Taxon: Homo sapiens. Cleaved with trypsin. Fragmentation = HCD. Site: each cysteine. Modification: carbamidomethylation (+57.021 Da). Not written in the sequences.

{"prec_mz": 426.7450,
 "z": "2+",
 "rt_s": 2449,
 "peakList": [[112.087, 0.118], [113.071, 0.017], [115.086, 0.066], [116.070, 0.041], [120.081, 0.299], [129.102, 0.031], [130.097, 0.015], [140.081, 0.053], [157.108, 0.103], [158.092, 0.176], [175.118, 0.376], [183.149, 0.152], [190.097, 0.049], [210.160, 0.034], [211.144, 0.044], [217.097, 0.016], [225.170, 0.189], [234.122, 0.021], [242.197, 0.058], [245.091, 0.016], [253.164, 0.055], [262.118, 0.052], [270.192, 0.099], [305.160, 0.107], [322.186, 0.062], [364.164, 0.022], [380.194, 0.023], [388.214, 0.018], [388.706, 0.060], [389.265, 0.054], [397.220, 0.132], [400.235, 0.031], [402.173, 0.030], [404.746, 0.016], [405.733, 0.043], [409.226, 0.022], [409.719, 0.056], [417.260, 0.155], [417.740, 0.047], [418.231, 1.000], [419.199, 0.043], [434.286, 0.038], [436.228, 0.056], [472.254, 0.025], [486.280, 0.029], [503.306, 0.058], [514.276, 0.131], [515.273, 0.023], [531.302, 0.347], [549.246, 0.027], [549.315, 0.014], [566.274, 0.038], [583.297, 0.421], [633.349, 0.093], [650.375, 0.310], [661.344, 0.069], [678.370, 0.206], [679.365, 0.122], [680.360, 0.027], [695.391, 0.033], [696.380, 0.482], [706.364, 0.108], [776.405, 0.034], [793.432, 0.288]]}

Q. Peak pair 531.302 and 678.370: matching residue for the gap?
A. A residue mass of 147.068, that of phenylalanine (F), matches the observed gap of 147.068.

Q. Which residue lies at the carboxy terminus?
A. It is arginine (R).

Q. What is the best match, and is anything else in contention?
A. RIFNFR (prob. 0.99)

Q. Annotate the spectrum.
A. {"418.231": "precursor-NH3²⁺", "696.380": "y5", "583.297": "y4", "175.118": "y1", "531.302": "b4", "650.375": "a5", "120.081": "F immonium", "678.370": "b5", "158.092": "y1-NH3", "417.260": "b3", "514.276": "b4-NH3", "112.087": "R-NH3 immonium", "305.160": "y2-NH3", "157.108": "y1-H2O", "270.192": "b2", "661.344": "b5-NH3", "322.186": "y2", "242.197": "a2", "503.306": "a4", "436.228": "y3", "253.164": "b2-NH3", "389.265": "a3", "262.118": "internal-FN", "417.740": "precursor-H2O²⁺", "419.199": "y3-NH3", "566.274": "y4-NH3", "400.235": "b3-NH3", "234.122": "internal-FN-CO"}

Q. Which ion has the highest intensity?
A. The ion observed at m/z 418.231 is precursor-NH3²⁺. It represents the whole peptide after loss of ammonia.

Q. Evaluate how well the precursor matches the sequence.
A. Compared with the calculated m/z (426.7456), the error amounts to -1.4 ppm.

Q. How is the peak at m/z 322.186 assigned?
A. m/z: 322.186 | Ion: y2 | Description: the last 2 residues (FR), charge 1+

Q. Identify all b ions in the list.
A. b2, b3, b4 and b5.